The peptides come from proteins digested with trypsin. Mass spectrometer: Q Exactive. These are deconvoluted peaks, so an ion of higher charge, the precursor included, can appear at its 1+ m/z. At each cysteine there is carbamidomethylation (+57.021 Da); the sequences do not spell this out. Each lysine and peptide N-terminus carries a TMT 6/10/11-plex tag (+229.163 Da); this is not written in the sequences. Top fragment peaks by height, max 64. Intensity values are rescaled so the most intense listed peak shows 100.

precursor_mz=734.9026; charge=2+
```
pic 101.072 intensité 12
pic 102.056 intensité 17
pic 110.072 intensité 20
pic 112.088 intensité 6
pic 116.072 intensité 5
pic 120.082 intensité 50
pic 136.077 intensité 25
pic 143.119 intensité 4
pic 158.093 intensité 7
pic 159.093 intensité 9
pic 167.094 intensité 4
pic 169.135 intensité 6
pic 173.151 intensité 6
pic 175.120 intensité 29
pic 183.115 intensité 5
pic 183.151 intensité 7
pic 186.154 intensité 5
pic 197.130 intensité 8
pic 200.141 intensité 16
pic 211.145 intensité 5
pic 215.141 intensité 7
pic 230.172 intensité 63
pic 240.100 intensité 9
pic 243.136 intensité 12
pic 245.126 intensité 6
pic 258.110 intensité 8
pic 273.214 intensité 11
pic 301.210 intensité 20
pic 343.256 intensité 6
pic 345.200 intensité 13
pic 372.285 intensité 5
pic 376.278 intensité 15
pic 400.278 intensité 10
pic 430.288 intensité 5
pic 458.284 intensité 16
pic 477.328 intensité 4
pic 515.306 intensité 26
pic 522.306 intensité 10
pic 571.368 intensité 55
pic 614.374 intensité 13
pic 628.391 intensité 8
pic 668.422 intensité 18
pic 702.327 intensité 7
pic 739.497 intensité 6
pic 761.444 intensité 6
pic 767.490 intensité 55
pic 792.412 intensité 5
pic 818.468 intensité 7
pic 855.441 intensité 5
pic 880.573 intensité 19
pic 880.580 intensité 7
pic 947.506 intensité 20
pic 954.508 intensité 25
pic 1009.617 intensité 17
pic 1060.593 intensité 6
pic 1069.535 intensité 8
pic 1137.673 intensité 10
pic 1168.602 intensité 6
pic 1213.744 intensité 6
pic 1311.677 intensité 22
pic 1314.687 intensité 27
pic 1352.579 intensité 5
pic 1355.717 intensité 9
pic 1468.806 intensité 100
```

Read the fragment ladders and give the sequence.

The precursor sits at m/z 734.9026 with charge 2+, so the neutral mass is 1467.791 Da.

y ions, from the C-terminus, starting at water plus a proton (19.018):
y1 175.120: +156.102 = R
y? 522.306: +347.186 = unidentified residues
y? 855.441: +333.135 = possibly F + W (order not shown)
y? 954.508: +99.067 = V
y? 1069.535: +115.027 = D
y? 1168.602: +99.067 = V
Taking the last y ion from MH+ leaves 300.20 = A with the terminal +229.16

Beginning at a proton (1.007), read the b ions from the N-terminus:
b1 301.210: +300.203 = A with the terminal +229.16
b2 400.278: +99.068 = V
b3 515.306: +115.028 = D
b4 614.374: +99.068 = V
b5 761.444: +147.070 = F
b6 818.468: +57.024 = G
b7 947.506: +129.038 = E
b8 1060.593: +113.087 = L/I
Gap between the last b ion and the whole peptide (MH+, less water): 390.19 = unidentified residues

Given the precursor mass, the b ion at 1060.593 and the y ion at 175.120 break bonds that are 234.09 apart: possibly A + Y, or F + S, or H + P (order not shown)

Sequence with mass gaps: AVDVFGEL[gap 234.09]R. L stands for leucine or isoleucine, which have the same mass.

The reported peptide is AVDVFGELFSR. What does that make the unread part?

234.09 = FS (calculated 234.100)
The peptide's calculated mass is 1467.792 Da.

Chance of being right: 99%
Explained peaks: 102.056 = immonium E | 112.088 = immonium R-NH3 | 120.082 = immonium F | 158.093 = y1-NH3 | 175.120 = y1 | 230.172 = intact tag | 245.126 = y2-NH3 | 273.214 = a1 | 301.210 = b1 | 372.285 = a2 | 400.278 = b2 | 515.306 = b3 | 522.306 = y4 | 614.374 = b4 | 761.444 = b5 | 818.468 = b6 | 855.441 = y7 | 947.506 = b7 | 954.508 = y8 | 1060.593 = b8 | 1069.535 = y9 | 1168.602 = y10 | 1468.806 = parent